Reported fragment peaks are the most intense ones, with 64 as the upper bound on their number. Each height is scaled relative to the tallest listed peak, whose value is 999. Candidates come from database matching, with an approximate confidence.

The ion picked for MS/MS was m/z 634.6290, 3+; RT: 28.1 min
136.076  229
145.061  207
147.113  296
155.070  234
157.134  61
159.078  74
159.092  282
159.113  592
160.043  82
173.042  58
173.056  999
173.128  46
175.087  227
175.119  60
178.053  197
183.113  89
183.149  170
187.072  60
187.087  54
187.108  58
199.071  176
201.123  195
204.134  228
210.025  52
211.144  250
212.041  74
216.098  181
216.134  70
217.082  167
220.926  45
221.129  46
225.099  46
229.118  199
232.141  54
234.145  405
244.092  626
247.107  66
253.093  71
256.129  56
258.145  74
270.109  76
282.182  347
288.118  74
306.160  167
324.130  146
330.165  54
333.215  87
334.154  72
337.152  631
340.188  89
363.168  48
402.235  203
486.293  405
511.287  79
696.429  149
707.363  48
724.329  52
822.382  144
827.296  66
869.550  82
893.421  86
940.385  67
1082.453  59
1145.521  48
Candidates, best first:
- DGAIDATLDHAN(deam)GWMVSK (confidence 0.98)
Chemical formula: C81H124N22O29S
Monoisotopic mass: 1900.8625 Da
Intensity explained: 37%
Bonds covered: 9 of 17
Observed mass: 1900.865 Da
Order taken from the database: D1-G2, I4-L8, D9-H10, G13-M15
Explained peaks:
a2	145.061
y1	147.113
imm. W	159.092
b2	173.056
a3	216.098
y2-18	216.134
y2	234.145
b3	244.092
internal-DAT-18	270.109
internal-DAT	288.118
internal-DHA	324.130
internal-TLD	330.165
y3	333.215
y6	707.363
y7	822.382
y8	893.421
y10	1145.521

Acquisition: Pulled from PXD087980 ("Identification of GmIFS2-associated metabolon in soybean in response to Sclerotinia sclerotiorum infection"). The sample comes from Glycine max. Sample details: strain: Williams 82; material: stem; genotype: GmIFS2-YFP transgenic; treatment: Sclerotinia sclerotiorum infection; extract: anti-GFP co-immunoprecipitation. Digestion protease: trypsin. Source instrument: Q Exactive.